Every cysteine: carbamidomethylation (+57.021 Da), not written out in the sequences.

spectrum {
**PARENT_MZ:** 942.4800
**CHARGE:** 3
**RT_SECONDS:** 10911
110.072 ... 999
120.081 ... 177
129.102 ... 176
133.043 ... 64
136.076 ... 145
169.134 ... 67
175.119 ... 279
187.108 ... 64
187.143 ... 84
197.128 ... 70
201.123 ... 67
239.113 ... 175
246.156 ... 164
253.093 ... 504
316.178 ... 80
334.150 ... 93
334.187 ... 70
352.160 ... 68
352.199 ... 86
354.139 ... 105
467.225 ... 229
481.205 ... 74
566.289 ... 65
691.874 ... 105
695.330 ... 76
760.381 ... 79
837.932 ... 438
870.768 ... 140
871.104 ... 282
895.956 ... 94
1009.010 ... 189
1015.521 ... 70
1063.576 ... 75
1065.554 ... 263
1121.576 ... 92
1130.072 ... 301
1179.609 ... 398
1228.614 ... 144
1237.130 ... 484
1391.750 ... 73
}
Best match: LTHDVELNLDYERYNSQLLSFVR with an M+1 precursor, probability 90%
Modified residues: none
Molecular formula: C126H194N34O40
Monoisotopic mass: 2823.4192 Da
Explained intensity: 83%
Bond coverage: 9 of 22
Species: Homo sapiens
Residues the ladder does not order: L1-T2, N8-D10, Y11-E12, R13-V22
Ions assigned:
mz,ion
110.072,Imm-H
120.081,Imm-F
136.076,Imm-Y
175.119,y1
187.143,a2
197.128,b2-H2O
201.123,internal LS
239.113,internal TH
253.093,internal HD
334.187,b3-H2O
352.160,internal HDV
352.199,b3
354.139,internal THD
467.225,b4
481.205,internal HDVE
566.289,b5
691.874,y11^2+
695.330,b6
837.932,y13^2+
870.768,y21^3+
871.104,y21^3+ iso1
1009.010,y16^2+
1065.554,y17^2+
1130.072,y18^2+
1179.609,y19^2+
1228.614,y20-NH3^2+
1237.130,y20^2+

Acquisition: The sample is from Homo sapiens. Experimental condition: strain: ZR-75-1; material: cultured breast cancer cells; health: breast carcinoma cell line; method: label-free LC-MS/MS, Q Exactive. Digestion protease: trypsin. The technique used to fragment the peptides was HCD.